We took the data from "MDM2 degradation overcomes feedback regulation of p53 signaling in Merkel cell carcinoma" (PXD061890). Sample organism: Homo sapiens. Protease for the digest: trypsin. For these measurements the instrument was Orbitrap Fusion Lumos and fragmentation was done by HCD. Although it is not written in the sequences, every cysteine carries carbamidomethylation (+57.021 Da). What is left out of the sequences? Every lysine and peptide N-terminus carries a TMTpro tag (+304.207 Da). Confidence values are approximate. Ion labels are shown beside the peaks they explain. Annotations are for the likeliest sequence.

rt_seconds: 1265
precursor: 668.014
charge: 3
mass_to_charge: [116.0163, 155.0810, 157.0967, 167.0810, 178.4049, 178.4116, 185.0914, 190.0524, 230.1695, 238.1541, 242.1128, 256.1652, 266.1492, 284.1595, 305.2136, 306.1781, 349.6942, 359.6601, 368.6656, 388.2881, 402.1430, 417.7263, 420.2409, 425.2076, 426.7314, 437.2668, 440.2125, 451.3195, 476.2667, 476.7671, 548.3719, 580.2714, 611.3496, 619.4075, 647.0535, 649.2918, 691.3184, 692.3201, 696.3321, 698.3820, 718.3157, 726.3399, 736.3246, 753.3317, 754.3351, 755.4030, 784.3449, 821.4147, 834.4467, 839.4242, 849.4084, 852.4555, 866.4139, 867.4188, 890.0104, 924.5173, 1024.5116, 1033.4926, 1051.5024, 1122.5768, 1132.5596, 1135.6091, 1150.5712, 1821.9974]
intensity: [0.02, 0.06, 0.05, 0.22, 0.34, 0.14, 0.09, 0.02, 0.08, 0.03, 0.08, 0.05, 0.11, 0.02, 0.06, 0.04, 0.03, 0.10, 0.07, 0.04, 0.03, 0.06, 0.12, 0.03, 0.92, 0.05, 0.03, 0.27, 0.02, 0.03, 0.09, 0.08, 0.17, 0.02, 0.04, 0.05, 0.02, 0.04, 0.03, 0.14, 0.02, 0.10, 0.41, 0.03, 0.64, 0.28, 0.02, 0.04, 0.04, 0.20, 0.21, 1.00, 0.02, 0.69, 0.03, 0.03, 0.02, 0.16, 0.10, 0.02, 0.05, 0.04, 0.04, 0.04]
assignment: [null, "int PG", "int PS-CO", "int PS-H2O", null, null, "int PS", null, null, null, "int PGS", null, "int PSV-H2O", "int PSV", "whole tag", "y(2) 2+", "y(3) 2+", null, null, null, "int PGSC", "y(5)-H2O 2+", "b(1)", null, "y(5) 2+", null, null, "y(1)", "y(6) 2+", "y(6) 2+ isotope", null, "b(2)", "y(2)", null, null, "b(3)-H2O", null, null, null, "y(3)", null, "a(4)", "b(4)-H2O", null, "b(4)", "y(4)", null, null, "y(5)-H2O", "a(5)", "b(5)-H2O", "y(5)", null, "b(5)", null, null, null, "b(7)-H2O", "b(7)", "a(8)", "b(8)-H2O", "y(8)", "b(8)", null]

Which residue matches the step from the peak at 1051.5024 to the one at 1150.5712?
Observed difference: 99.0688. Matching residue: valine (V). Residue mass: 99.0684.

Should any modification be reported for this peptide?
No reportable modification.

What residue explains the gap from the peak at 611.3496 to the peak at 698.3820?
Difference 87.0324, in line with serine (S) (residue mass 87.0320).

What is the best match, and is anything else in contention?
{"DCSSIPSVPGSCK": "99%"}

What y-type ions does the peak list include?
y1, y2, y3, y4, y5, y6 and y8.

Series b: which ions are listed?
b1, b2, b4, b5, b7 and b8.

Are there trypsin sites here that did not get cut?
There are none.